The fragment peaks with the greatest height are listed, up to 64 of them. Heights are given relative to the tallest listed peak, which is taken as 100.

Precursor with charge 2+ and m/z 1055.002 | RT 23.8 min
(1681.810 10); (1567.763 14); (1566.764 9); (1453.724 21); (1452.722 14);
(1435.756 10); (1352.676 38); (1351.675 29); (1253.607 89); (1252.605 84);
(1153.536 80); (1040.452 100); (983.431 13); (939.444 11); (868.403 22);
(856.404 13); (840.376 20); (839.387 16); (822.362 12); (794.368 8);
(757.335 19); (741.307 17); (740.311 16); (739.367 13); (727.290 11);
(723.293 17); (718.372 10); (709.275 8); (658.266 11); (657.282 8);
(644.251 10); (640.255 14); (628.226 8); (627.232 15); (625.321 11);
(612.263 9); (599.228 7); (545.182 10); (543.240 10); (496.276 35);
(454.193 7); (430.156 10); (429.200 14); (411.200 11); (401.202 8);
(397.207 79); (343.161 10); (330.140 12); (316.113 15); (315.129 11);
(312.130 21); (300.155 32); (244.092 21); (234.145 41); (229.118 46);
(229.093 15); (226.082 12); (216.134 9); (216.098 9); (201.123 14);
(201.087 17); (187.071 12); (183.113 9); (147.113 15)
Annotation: y1 147.11, y2 234.15, y3 397.21, y4 496.28, y5 625.32, y6 739.37, y7 868.40, y8 983.43, y9 1040.45, y10 1153.54, y11 1252.61, y12 1351.68, y13 1452.72, y14 1566.76, b2 229.12, b3 300.16, b4 429.20, b5 543.24, b6 657.28, y2-H2O 216.13, b6-NH3 640.26, b7-NH3 741.31, b8-H2O 839.39, b8-NH3 840.38, b9-NH3 939.44, a2 201.12, a4 401.20, int(DA) 187.07, int(AE) 201.09, int(NT) 216.10, int(EN-H2O) 226.08, int(NN) 229.09, int(EN) 244.09, int(NNT-H2O) 312.13, int(AEN) 315.13, int(DAE) 316.11, int(NNT) 330.14, int(NEV) 343.16, int(DAEN) 430.16, y11 iso1 1253.61, y12 iso1 1352.68, y13 iso1 1453.72, y14 iso1 1567.76
Peptide: IDAENNTVVLGDENEVYSK
Probability correct: 99%
Modifications: none
Molecular formula: C89H141N23O36
Matched intensity: 82%
Backbone bonds with an ion: 17 of 18
Residues whose order the peaks leave open: I1-D2

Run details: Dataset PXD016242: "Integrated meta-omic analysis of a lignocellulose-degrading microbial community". Sample conditions: organism: SEM1b microbial consortium (Ruminiclostridium thermocellum, Coprothermobacter proteolyticus, Methanothermobacter thermautotrophicus and others); material: cells from culture; medium: spruce cellulose medium; time: 13 h. The proteins underwent trypsin digestion. MS instrument: Q Exactive | fragmentation: HCD.